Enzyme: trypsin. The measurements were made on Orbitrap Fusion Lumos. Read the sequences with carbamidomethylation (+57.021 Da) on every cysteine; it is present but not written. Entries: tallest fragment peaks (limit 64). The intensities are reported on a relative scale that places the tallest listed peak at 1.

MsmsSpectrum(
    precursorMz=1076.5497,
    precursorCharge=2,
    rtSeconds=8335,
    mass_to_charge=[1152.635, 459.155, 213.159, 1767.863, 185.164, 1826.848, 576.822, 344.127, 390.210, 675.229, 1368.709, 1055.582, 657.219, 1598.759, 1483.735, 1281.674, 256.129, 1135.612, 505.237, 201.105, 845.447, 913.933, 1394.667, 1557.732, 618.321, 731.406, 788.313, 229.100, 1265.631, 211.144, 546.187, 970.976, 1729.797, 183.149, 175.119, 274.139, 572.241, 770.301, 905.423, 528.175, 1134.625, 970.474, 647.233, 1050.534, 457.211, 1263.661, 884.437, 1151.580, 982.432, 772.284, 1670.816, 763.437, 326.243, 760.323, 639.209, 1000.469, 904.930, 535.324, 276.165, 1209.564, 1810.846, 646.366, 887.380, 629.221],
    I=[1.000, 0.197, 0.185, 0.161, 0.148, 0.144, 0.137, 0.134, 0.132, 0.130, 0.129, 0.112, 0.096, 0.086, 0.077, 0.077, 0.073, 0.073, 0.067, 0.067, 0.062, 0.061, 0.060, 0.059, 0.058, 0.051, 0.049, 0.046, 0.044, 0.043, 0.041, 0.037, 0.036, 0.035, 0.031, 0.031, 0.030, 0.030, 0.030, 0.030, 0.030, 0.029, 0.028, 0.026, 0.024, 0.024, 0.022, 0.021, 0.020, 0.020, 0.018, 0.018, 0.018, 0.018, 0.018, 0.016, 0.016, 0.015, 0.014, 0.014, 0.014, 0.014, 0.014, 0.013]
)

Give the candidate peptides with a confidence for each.
LVLPMDDSEPPLNLLDNTR
Confidence: 99%
Next best: none in contention

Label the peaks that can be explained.
y1 at 175.12 | y2 at 276.17 | y3 at 390.21 | y4 at 505.24 | y5 at 618.32 | y6 at 731.41 | y7 at 845.45 | y9 at 1055.58 | y10 at 1152.64 | y10++ at 576.82 | y11 at 1281.67 | y12 at 1368.71 | y13 at 1483.74 | y14 at 1598.76 | y15 at 1729.80 | y16 at 1826.85 | y16++ at 913.93 | y17++ at 970.47 | b2 at 213.16 | b3 at 326.24 | b9 at 1000.47 | y10-H2O at 1134.63 | y10-NH3 at 1135.61 | y11-H2O at 1263.66 | y16-H2O++ at 904.93 | y16-NH3++ at 905.42 | a2 at 185.16 | internal-LP-CO at 183.15 | internal-PM-CO at 201.11 | internal-LP at 211.14 | internal-PM at 229.10 | internal-PMD at 344.13 | internal-LPMD at 457.21 | internal-PMDD at 459.16 | internal-PPLNL at 535.32 | internal-PMDDS at 546.19 | internal-PMDDSE at 675.23 | y17++ isotope at 970.98